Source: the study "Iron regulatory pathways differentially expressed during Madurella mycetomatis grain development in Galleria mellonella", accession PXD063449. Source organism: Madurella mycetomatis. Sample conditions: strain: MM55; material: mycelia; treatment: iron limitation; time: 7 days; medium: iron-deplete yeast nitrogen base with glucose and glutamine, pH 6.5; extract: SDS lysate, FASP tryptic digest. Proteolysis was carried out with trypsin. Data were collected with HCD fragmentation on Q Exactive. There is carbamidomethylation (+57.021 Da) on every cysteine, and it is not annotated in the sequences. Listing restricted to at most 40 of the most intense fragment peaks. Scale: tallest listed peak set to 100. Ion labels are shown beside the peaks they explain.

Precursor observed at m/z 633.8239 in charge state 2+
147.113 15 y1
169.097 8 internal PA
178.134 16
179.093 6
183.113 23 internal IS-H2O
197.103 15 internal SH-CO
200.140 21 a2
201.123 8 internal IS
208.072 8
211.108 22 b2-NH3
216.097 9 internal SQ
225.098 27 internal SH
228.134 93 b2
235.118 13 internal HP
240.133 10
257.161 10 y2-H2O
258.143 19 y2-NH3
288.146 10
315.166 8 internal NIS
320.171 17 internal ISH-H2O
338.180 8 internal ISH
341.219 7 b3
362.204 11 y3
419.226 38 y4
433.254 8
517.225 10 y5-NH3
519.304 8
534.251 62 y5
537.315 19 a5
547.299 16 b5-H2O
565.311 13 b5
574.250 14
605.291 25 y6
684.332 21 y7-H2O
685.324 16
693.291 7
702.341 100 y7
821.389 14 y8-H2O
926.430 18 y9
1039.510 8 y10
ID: LNISHPAN(deam)GSQK
Conf.: almost certain, 98%
Not ruled out: nothing close
Calculated mass: 1265.6364 Da
Precursor error: -2.5 ppm
Share of listed intensity explained: 87%
Cleavages seen: 8 of 11
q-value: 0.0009
Source protein: 40S ribosomal protein S6 (MMYC01_200757, A0A175WH16)
Protein positions: 3-14
Stretches of unproven order: L1-N2, S4-H5, S10-Q11